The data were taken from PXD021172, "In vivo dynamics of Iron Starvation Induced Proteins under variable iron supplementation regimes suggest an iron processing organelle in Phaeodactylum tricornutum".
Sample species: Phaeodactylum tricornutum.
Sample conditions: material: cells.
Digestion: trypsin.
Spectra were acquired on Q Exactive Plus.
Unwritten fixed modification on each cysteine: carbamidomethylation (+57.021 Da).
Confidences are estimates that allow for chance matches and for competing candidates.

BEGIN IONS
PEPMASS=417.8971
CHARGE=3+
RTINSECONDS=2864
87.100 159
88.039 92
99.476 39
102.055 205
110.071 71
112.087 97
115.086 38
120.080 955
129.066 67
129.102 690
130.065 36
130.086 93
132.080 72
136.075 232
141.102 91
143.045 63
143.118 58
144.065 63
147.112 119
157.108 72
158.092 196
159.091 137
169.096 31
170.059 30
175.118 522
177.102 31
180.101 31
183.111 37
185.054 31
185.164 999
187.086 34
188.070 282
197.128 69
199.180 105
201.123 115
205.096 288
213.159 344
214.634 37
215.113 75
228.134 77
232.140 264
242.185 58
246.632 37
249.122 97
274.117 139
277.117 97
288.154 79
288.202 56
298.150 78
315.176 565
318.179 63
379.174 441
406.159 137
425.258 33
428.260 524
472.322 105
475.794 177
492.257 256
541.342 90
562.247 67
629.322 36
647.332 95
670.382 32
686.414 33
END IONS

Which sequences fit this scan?
LKFEELLM[Oxidation]GR, 0.98

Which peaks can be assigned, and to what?
102.055 = imm E, 112.087 = imm R-NH3, 120.080 = imm F, 157.108 = y1-H2O, 158.092 = y1-NH3, 175.118 = y1, 214.634 = y4-CH4SO++, 215.113 = y2-NH3, 232.140 = y2, 242.185 = b2, 246.632 = y4++, 315.176 = y3-CH4SO, 379.174 = y3, 406.159 = int. FEE, 428.260 = y4-CH4SO, 492.257 = y4, 541.342 = y5-CH4SO, 629.322 = b5-H2O, 647.332 = b5, 670.382 = y6-CH4SO

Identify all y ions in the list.
y1, y2, y3 and y4.